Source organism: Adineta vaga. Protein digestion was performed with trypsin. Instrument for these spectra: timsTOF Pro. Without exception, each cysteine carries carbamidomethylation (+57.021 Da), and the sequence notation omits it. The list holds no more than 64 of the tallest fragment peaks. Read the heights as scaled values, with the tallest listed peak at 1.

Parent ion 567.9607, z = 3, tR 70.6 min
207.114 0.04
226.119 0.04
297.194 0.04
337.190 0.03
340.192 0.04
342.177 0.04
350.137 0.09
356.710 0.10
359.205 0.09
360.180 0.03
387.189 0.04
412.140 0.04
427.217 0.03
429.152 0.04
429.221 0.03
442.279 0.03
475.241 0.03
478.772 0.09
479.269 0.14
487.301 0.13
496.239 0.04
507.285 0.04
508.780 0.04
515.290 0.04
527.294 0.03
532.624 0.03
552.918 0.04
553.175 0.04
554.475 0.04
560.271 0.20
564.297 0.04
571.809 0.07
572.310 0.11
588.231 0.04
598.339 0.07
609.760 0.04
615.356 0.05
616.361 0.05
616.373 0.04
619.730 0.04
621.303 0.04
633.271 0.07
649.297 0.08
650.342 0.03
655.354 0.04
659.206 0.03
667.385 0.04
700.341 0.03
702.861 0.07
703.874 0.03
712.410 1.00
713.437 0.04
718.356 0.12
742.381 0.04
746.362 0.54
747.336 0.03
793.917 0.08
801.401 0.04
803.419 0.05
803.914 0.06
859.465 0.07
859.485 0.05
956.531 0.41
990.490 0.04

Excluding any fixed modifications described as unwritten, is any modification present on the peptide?
No reportable modification.

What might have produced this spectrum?
PLSFDWPFPQKPSR
Estimated probability: 99%

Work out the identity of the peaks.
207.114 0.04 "?"
226.119 0.04 "internal-PQ"
297.194 0.04 "?"
337.190 0.03 "?"
340.192 0.04 "?"
342.177 0.04 "y3-NH3"
350.137 0.09 "internal-SFD"
356.710 0.10 "y6(2+)"
359.205 0.09 "y3"
360.180 0.03 "?"
387.189 0.04 "?"
412.140 0.04 "?"
427.217 0.03 "?"
429.152 0.04 "?"
429.221 0.03 "?"
442.279 0.03 "?"
475.241 0.03 "?"
478.772 0.09 "y8(2+)"
479.269 0.14 "?"
487.301 0.13 "y4"
496.239 0.04 "?"
507.285 0.04 "?"
508.780 0.04 "?"
515.290 0.04 "?"
527.294 0.03 "?"
532.624 0.03 "?"
552.918 0.04 "?"
553.175 0.04 "?"
554.475 0.04 "?"
560.271 0.20 "b5"
564.297 0.04 "?"
571.809 0.07 "y9(2+)"
572.310 0.11 "?"
588.231 0.04 "?"
598.339 0.07 "y5-NH3"
609.760 0.04 "?"
615.356 0.05 "y5"
616.361 0.05 "?"
616.373 0.04 "?"
619.730 0.04 "?"
621.303 0.04 "?"
633.271 0.07 "?"
649.297 0.08 "?"
650.342 0.03 "?"
655.354 0.04 "?"
659.206 0.03 "?"
667.385 0.04 "?"
700.341 0.03 "?"
702.861 0.07 "y11(2+)"
703.874 0.03 "?"
712.410 1.00 "y6"
713.437 0.04 "?"
718.356 0.12 "a6"
742.381 0.04 "?"
746.362 0.54 "b6"
747.336 0.03 "?"
793.917 0.08 "y13-H2O(2+)"
801.401 0.04 "?"
803.419 0.05 "?"
803.914 0.06 "?"
859.465 0.07 "?"
859.485 0.05 "y7"
956.531 0.41 "y8"
990.490 0.04 "b8"

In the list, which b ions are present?
b5, b6 and b8.

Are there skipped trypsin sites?
It has none.

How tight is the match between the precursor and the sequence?
The calculated value is m/z 567.9631, and the resulting error is -4.2 ppm.

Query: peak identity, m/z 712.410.
Assignment for m/z 712.410: y6, i.e. the last 6 residues (PQKPSR), charge 1+.